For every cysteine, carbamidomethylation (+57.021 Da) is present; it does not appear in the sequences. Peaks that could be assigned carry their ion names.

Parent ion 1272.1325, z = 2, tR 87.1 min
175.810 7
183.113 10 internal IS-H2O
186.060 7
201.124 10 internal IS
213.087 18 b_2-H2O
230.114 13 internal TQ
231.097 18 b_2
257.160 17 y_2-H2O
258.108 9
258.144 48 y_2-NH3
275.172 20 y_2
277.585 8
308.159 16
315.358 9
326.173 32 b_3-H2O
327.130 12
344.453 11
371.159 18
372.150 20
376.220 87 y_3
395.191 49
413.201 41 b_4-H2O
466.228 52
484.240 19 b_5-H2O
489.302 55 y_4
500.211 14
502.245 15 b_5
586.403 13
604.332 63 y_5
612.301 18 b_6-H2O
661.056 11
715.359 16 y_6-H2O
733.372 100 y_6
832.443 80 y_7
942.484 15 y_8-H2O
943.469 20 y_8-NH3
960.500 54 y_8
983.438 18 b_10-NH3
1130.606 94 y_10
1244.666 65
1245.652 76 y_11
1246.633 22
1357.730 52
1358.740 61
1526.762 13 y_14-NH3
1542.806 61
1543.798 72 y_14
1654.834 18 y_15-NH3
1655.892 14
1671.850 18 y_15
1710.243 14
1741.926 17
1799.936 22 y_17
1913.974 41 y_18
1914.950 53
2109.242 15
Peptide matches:
1. ETISAQNGAQGQLN(deam)GLQVEDLTQK	good
2. ETISAQNGAQGQ(deam)LNGLQVEDLTQK	speculative
Positional isomers that this scan does not fully resolve.
Modified residues: deamidation on N14
Molecular formula: C105H175N31O42
Calculated mass: 2542.2511 Da
Error: -0.3 ppm
Share of listed intensity explained: 64%
Cleavages seen: 15 of 23
Neutral mass: 2542.250 Da
Residues the ladder does not order: E1-T2, I3-A5, G8-A9, G11-L13, G15-L16, Q23-K24

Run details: Recorded for this sample: organism: Helicobacter pylori. enzyme=trypsin.